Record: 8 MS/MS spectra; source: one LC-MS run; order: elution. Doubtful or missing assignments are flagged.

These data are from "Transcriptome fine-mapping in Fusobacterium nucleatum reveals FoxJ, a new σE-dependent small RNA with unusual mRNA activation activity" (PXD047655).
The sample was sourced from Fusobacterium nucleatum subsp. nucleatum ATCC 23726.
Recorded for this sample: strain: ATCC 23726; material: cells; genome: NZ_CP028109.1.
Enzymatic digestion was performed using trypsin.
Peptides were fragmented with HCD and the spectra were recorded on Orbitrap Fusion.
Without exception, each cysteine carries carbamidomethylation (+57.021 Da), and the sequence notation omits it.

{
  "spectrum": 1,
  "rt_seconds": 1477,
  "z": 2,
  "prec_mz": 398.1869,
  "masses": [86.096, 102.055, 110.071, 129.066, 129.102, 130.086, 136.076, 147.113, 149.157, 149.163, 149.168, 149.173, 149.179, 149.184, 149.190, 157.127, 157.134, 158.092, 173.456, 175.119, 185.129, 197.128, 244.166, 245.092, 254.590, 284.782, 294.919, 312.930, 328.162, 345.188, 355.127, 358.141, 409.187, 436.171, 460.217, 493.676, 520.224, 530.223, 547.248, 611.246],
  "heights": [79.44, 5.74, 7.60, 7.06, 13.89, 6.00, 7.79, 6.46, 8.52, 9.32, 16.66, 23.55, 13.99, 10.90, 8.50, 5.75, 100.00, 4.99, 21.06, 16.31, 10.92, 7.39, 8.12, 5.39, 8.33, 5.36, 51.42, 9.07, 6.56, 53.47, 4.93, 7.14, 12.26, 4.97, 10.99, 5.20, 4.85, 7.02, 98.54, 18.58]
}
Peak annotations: 175.119: y1 +R | 409.187: y3 +SM[Oxidation] | 611.246: y5 +SD | 185.129: b2 +AI | 158.092: y1-NH3 | 345.188: y3-CH4SO | 460.217: y4-CH4SO | 547.248: y5-CH4SO | 157.134: a2 | 244.166: a3 | 86.096: Imm-L/I
What it could be:
1) AISDSM[Oxidation]R 0.25
Precursor neutral mass: 794.359 Da

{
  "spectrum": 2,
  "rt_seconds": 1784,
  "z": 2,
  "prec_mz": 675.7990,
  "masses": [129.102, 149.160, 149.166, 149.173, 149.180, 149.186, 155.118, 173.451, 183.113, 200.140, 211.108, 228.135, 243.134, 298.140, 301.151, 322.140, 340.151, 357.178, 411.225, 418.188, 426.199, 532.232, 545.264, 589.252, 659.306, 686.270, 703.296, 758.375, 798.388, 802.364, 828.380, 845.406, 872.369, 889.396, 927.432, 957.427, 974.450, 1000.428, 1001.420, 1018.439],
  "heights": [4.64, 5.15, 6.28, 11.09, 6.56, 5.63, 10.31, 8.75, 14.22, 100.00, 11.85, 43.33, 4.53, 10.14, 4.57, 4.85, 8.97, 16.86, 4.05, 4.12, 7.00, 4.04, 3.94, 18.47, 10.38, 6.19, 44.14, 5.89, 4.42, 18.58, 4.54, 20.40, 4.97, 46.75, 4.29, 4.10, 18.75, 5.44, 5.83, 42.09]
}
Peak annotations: -
What it could be: no confident match
Precursor neutral mass: 1349.583 Da

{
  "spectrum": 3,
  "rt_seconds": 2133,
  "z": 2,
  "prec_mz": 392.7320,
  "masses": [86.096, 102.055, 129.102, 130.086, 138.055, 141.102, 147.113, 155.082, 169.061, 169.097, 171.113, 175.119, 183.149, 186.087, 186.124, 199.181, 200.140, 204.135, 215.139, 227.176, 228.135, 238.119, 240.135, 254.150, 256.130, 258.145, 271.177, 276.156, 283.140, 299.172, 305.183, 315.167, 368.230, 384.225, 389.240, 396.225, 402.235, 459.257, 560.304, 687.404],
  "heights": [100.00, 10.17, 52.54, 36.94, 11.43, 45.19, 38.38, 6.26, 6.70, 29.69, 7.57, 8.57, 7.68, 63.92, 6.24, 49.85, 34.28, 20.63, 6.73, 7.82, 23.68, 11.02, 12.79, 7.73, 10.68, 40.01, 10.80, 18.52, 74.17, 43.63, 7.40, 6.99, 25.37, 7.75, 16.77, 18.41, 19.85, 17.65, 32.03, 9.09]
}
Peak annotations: 147.113: y1 +K | 276.156: y2 +E | 389.240: y3 +I | 687.404: y6 +ANI | 169.097: b2 +PA | 283.140: b3 +N | 396.225: b4 +I | 129.102: y1-H2O | 130.086: y1-NH3 | 258.145: y2-H2O | 141.102: a2 | 368.230: a4 | 186.087: AN internal | 199.181: II-CO internal | 200.140: NI-CO internal | 227.176: II internal | 228.135: NI internal | 299.172: ANI internal | 86.096: Imm-L/I | 102.055: Imm-E
What it could be:
1) PANIIEK 0.90
Modified residues: none; Calculated mass: 783.4491 Da; Explained intensity: 77%; Precursor neutral mass: 783.449 Da; Order not fixed by the main ion series: none

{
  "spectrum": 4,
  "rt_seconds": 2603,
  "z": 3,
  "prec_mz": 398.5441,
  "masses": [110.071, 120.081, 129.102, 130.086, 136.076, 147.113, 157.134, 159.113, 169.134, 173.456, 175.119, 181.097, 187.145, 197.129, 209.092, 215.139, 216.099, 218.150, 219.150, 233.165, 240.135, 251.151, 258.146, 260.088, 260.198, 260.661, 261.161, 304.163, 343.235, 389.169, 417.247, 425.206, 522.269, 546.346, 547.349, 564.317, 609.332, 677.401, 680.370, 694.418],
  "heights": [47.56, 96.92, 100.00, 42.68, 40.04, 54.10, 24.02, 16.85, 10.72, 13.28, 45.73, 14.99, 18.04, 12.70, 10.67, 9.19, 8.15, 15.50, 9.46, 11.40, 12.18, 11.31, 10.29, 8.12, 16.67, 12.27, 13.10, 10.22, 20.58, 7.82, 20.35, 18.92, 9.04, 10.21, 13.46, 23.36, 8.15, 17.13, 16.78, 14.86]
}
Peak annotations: 175.119: y1 +R | 304.163: y2 +E | 417.247: y3 +L | 564.317: y4 +F | 677.401: y5 +L | 110.071: Imm-H | 120.081: Imm-F
What it could be:
1) NQHHLFLER 0.85
Modified residues: none; Calculated mass: 1192.6101 Da; Explained intensity: 30%; Precursor neutral mass: 1192.610 Da; Order not fixed by the main ion series: N1-H4

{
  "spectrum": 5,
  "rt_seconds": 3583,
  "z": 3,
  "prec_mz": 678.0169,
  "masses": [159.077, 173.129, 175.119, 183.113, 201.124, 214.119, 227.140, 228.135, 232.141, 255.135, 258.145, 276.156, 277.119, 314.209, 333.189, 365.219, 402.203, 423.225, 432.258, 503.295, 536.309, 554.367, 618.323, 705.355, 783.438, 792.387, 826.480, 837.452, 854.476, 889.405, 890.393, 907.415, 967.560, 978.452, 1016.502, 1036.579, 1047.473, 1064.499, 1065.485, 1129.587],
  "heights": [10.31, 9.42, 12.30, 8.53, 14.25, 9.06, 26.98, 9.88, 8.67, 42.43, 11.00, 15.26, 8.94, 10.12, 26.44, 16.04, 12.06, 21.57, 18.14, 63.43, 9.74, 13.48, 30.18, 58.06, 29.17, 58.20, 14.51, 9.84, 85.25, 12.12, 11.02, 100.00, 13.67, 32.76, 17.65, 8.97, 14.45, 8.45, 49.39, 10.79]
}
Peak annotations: -
What it could be: no reliable match
Precursor neutral mass: 2031.029 Da

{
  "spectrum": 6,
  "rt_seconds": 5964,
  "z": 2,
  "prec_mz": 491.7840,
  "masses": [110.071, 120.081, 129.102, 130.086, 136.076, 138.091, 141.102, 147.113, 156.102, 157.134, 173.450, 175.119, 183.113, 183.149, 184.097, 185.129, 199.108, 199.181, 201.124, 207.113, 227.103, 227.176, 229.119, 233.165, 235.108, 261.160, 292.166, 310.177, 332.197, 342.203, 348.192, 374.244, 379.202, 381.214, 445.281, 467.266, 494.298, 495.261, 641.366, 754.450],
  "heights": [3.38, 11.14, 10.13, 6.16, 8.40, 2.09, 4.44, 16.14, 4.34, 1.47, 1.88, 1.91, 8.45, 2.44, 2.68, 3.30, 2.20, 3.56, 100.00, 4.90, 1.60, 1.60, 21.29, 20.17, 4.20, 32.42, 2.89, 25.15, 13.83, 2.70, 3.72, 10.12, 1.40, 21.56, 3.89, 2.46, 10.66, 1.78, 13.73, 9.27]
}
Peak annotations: 147.113: y1 +K | 310.177: y2 +Y | 381.214: y3 +A | 494.298: y4 +I | 641.366: y5 +F | 754.450: y6 +L | 229.119: b2 +DL | 342.203: b3 +L | 129.102: y1-H2O | 130.086: y1-NH3 | 292.166: y2-H2O | 201.124: a2 | 157.134: IA-CO internal | 185.129: IA internal | 199.181: LL-CO internal | 207.113: AY-CO internal | 227.176: LL internal | 233.165: LF-CO internal | 235.108: AY internal | 261.160: LF internal | 332.197: FIA internal | 348.192: IAY internal | 374.244: LLF internal | 445.281: LFIA internal | 495.261: FIAY internal | 120.081: Imm-F | 136.076: Imm-Y
What it could be:
1) DLLFIAYK 0.98
Modified residues: none; Calculated mass: 981.5535 Da; Explained intensity: 90%; Precursor neutral mass: 981.553 Da; Order not fixed by the main ion series: D1-L2

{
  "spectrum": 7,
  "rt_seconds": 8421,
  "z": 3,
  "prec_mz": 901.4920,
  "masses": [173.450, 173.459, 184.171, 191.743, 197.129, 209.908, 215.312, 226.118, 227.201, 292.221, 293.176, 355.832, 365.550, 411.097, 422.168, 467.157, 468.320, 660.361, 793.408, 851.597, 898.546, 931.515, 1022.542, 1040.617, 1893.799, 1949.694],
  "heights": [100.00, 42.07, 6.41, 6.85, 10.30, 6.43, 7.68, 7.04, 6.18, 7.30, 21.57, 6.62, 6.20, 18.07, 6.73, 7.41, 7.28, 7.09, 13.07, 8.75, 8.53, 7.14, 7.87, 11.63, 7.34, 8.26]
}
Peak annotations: -
What it could be: no confident match
Precursor neutral mass: 2701.454 Da

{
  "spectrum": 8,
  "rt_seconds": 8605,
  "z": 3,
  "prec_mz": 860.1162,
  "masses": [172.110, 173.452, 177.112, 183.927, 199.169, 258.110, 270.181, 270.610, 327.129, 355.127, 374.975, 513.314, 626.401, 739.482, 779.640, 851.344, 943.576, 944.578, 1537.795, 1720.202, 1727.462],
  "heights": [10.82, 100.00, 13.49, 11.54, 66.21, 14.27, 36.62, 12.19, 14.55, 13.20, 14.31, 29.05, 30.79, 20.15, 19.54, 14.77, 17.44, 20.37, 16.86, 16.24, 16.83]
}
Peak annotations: -
What it could be: no peptide assigned
Precursor neutral mass: 2577.327 Da